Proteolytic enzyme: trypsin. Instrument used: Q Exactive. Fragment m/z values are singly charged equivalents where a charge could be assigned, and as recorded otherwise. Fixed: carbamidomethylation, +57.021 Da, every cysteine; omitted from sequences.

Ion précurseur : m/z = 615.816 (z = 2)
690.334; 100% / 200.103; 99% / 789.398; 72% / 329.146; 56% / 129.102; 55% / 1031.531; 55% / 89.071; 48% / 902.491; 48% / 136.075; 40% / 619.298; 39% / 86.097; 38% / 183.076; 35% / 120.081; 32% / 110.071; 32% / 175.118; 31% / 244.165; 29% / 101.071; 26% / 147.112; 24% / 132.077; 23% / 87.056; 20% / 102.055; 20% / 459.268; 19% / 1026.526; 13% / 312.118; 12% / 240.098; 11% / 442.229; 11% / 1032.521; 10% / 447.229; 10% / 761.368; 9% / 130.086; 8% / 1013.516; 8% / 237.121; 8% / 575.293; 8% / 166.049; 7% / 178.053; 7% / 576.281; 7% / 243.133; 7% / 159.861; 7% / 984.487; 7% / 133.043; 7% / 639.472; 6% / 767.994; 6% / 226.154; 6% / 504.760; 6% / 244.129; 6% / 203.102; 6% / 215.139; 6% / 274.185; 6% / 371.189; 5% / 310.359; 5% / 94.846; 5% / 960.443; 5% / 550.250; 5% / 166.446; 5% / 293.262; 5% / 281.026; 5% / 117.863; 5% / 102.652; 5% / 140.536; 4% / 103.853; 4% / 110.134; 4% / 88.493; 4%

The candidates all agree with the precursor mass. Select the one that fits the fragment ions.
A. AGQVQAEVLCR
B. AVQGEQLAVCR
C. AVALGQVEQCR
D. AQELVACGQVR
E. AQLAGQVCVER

The answer is D.

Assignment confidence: secure, 99%
Annotation:
- 175.118: y1
- 274.185: y2
- 459.268: y4
- 619.298: y5
- 690.334: y6
- 789.398: y7
- 902.491: y8
- 1031.531: y9
- 200.103: b2
- 329.146: b3
- 442.229: b4
- 1013.516: y9-H2O
- 183.076: b2-NH3
- 312.118: b3-NH3
- 215.139: internal-EL-CO
- 243.133: internal-EL
- 86.097: Imm-L/I
- 101.071: Imm-Q
- 102.055: Imm-E
- 133.043: Imm-C(cam)